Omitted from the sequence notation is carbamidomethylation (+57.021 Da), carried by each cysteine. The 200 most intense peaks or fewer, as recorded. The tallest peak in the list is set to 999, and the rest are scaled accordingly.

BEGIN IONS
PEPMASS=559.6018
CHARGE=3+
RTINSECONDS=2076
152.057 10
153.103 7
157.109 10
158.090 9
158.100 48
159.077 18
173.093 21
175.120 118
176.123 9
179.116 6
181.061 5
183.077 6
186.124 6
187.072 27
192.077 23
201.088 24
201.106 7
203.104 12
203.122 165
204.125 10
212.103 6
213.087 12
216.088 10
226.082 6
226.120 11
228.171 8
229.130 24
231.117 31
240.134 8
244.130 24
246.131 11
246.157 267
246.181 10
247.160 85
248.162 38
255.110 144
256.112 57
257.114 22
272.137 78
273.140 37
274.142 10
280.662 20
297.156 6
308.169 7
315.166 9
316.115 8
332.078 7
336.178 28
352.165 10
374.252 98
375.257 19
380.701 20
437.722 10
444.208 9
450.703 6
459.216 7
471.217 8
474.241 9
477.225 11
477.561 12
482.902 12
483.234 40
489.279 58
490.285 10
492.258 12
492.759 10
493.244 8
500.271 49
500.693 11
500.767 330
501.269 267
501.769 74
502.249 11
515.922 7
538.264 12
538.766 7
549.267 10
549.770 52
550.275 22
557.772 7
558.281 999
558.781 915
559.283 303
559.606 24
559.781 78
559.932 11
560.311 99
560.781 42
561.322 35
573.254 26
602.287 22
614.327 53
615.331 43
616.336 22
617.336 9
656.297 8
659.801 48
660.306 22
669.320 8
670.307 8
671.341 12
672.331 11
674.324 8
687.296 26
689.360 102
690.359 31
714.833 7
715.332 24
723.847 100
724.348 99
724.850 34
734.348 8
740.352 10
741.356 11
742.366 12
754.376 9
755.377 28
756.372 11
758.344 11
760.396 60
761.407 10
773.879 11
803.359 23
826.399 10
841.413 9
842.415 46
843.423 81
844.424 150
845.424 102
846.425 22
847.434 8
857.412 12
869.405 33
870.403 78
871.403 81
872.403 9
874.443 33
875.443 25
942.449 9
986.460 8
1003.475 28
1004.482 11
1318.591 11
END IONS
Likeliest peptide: MVKDAEENAEADKAR
ID confidence: secure, 99%
Alternatives: none
Chemical formula: C67H113N21O27S; Calculated mass: 1675.7835 Da; Precursor error: +0.0 ppm; Matched intensity: 28%; Bond coverage: 13 of 14; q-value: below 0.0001; Species: Ruegeria pomeroyi
Fragment ions:
| m/z | ion |
|---|---|
| 246.157 | y2 |
| 203.122 | a2 |
| 175.120 | y1 |
| 689.360 | y6 |
| 723.847 | y13(2+) |
| 724.348 | y13(2+) 13C |
| 374.252 | y3 |
| 247.160 | y2 13C |
| 760.396 | y7 |
| 489.279 | y4 |
| 659.801 | y12(2+) |
| 724.850 | y13(2+) 13C2 |
| 874.443 | y8 |
| 690.359 | y6 13C |
| 231.117 | b2 |
| 336.178 | y6-H2O(2+) |
| 1003.475 | y9 |
| 187.072 | DA internal |
| 875.443 | y8 13C |
| 244.130 | KD internal |
| 715.332 | y13-NH3(2+) |
| 559.606 | prec(3+) |
| 201.088 | AE internal |
| 229.130 | y2-NH3 |
| 803.359 | b7 |
| 602.287 | y11(2+) |
| 660.306 | y12(2+) 13C |
| 173.093 | AE-CO internal |
| 380.701 | y7(2+) |
| 280.662 | y5(2+) |
| 375.257 | y3 13C |
| 159.077 | DA-CO internal |
| 857.412 | y8-NH3 |
| 482.902 | y13(3+) |
| 671.341 | y6-H2O |
| 672.331 | y6-NH3 |
| 1318.591 | y12 |
| 1004.482 | y9 13C |
| 502.249 | y9(2+) |
| 437.722 | y8(2+) |
| 490.285 | y4 13C |
| 157.109 | y1-H2O |
| 204.125 | a2 13C |
| 176.123 | y1 13C |
| 315.166 | KDA internal |
| 474.241 | b4 |
| 444.208 | KDAE internal |
| 158.090 | y1-NH3 |
| 493.244 | y9-H2O(2+) |
| 674.324 | b6 |
| 986.460 | y9-NH3 |
| 228.171 | VK internal |
| 316.115 | DAE internal |
| 714.833 | y13-H2O(2+) |
| 515.922 | y14(3+) |
| 179.116 | y3-NH3(2+) |
| 183.077 | AE-H2O internal |

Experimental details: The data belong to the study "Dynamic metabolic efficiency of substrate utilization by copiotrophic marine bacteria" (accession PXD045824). Species listed for the study: Alteromonas macleodii and Ruegeria pomeroyi DSS-3. Experimental condition: strain: DSS-3; material: cells; medium: acetate. Cleaved with trypsin. Data were collected on Orbitrap Fusion.